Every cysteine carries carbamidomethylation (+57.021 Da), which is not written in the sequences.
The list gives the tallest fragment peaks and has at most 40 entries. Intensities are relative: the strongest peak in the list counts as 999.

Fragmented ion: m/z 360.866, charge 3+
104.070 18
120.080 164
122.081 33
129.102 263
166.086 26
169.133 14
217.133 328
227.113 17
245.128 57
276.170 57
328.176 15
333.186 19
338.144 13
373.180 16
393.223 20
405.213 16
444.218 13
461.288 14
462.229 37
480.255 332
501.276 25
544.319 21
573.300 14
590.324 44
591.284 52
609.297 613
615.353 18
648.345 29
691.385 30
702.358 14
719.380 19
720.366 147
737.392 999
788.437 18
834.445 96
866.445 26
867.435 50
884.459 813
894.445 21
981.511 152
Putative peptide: VPFKESRAF
Confidence: very strong
Other contenders: none
Molecular formula: C51H77N13O13; Share of listed intensity explained: 84%; Cleavages seen: 7 of 8; From protein: Maestro heat-like repeat-containing protein family member 1 (MROH1, Q8NDA8); Protein positions: 1174-1182; Measured neutral mass: 1079.576 Da
Fragment assignments:
y1: 166.086
y3: 393.223
y4: 480.255
y5: 609.297
y6: 737.392
y7: 884.459
y8: 981.511
y5-H2O: 591.284
y6-H2O: 719.380
y6-NH3: 720.366
y7-H2O: 866.445
y7-NH3: 867.435
a2: 169.133
int. PF-CO: 217.133
int. PF: 245.128
int. FK: 276.170
int. ESR: 373.180
int. FKE: 405.213
int. ESRA: 444.218
int. KESR: 501.276
F immonium: 120.080

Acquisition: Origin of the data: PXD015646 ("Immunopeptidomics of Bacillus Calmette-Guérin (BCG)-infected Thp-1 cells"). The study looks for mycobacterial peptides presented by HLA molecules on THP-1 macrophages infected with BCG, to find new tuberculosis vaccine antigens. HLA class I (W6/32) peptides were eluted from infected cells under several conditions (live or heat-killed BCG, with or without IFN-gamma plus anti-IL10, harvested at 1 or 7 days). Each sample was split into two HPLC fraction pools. Experimental condition: organism: Homo sapiens infected with Mycobacterium bovis BCG; strain: THP-1; material: macrophage-like cells (PMA-differentiated); treatment: infection with BCG-GFP; extract: HLA class I-bound peptides (W6/32 immunoprecipitation); fraction: pooled odd HPLC fractions. No enzymatic digestion preceded the measurement of these peptides. What were the spectra measured on? Orbitrap Fusion Lumos.